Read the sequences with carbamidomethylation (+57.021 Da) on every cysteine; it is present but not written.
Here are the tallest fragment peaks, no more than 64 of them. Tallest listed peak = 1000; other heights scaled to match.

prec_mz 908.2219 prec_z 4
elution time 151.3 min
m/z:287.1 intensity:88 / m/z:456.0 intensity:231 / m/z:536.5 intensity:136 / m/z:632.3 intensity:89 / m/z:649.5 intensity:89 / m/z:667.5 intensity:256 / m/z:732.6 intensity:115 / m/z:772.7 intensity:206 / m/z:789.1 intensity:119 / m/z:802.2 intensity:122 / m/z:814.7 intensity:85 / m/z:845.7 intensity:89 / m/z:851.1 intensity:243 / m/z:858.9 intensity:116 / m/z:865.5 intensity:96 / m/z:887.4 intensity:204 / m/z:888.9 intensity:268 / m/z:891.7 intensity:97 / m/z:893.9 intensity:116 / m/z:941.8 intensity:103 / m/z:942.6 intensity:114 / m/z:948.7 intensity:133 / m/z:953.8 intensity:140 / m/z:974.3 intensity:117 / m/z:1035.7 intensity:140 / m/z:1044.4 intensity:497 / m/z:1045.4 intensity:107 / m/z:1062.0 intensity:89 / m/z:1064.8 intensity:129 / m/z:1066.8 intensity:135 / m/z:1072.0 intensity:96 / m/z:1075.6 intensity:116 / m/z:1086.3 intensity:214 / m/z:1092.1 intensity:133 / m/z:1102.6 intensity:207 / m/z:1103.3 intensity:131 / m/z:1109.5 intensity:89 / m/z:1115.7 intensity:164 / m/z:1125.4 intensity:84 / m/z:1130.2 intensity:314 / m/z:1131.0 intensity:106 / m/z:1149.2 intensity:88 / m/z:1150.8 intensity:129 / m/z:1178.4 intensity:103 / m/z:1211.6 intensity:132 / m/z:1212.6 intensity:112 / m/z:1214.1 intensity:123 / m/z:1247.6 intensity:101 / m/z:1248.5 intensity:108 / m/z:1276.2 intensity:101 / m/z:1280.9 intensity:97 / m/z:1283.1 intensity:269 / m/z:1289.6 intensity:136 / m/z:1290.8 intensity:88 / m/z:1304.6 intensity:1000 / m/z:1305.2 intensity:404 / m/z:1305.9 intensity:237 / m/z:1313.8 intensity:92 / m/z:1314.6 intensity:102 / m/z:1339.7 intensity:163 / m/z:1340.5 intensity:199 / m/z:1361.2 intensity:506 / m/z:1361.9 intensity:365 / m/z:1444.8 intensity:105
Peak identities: -
Top candidate: unidentified
Precursor neutral mass: 3628.858 Da

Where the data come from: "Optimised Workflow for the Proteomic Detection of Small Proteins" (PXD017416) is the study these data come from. Sample from Bacillus subtilis subsp. subtilis str. 168. Recorded for this sample: strain: 168 trp+; material: cells; extract: Lys-C digest; method: LTQ Orbitrap Elite, CID. The peptide ions were fragmented by CID. Low-resolution MS/MS; allow 0.5 m/z on fragment masses.